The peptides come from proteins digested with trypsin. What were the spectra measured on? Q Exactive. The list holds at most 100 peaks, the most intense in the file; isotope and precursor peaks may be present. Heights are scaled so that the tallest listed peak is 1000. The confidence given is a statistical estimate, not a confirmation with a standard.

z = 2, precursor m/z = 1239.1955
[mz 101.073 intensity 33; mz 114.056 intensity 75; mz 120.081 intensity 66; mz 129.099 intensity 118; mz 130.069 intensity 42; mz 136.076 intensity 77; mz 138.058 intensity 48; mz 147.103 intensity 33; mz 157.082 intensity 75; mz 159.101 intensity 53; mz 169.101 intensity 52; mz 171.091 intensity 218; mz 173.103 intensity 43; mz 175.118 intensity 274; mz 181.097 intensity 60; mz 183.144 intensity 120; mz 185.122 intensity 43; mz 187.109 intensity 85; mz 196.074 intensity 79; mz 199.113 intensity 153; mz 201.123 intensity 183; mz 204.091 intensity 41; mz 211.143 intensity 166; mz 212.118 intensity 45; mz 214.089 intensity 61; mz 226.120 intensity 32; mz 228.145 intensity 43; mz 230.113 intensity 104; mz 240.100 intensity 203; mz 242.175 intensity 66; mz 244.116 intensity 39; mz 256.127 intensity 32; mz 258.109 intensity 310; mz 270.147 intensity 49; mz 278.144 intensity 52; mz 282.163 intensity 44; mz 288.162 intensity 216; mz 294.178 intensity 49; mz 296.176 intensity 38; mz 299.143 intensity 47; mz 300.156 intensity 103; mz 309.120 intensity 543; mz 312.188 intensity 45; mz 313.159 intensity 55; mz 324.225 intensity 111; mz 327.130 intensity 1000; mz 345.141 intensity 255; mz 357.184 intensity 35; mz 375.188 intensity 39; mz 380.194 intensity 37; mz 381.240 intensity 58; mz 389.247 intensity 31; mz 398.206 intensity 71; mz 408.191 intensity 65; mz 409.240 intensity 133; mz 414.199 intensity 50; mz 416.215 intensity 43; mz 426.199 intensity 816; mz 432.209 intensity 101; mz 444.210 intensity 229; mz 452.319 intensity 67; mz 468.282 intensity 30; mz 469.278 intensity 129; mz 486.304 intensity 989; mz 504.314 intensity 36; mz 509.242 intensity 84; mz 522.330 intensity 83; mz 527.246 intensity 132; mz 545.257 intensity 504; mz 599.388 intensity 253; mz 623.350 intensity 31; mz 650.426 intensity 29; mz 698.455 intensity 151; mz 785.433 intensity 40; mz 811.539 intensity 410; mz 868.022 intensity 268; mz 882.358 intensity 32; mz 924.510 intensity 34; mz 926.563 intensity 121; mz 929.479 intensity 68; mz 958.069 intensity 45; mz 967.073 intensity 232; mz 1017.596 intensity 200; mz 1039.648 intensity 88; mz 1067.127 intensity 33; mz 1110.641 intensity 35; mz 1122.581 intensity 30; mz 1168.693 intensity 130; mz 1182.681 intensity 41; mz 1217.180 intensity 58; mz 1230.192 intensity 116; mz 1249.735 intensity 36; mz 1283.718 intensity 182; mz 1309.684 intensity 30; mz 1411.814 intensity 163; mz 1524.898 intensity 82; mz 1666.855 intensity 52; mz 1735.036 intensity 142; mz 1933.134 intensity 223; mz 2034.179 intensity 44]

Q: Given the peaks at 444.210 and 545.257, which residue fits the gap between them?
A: The gap comes to 101.047. The residue that fits is threonine (T), residue mass 101.048.

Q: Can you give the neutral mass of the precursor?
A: 2476.376 Da. Working: subtract the proton mass 1.00728 from the m/z, then multiply by 2.

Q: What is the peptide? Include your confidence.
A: [Acetyl]-AGSSVTPTPLLKDELDIVIPTIR
P(correct): 0.99

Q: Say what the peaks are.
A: [(327.13, "b4-H2O"), (486.30, "y4"), (426.20, "b5-H2O"), (545.26, "b6"), (811.54, "y7"), (258.11, "b3"), (175.12, "y1"), (868.02, "y15++"), (345.14, "b4"), (599.39, "y5"), (967.07, "y17++"), (444.21, "b5"), (1933.13, "y17"), (240.10, "b3-H2O"), (1017.60, "y18++"), (201.12, "internal VT"), (1283.72, "y11"), (211.14, "internal PL"), (1411.81, "y12"), (698.46, "y6"), (1735.04, "y15"), (527.25, "b6-H2O"), (1168.69, "y10"), (469.28, "y4-NH3"), (926.56, "y8"), (1230.19, "p-H2O++"), (230.11, "a3"), (300.16, "internal TPT"), (1039.65, "y9"), (187.11, "internal SV"), (522.33, "internal PTPLL"), (1524.90, "y13"), (114.06, "b1"), (1666.86, "b16"), (958.07, "y17-H2O++"), (2034.18, "y18"), (416.22, "a5"), (1182.68, "y22++"), (375.19, "internal SSVT"), (1110.64, "y20++"), (1067.13, "y19++"), (389.25, "y3"), (650.43, "internal PTPLLK")]

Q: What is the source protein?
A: Probable UDP-arabinopyranose mutase 2 (UPTG2, Q8RU27), residues 2 to 24; it is shared, with other genes numbering 1.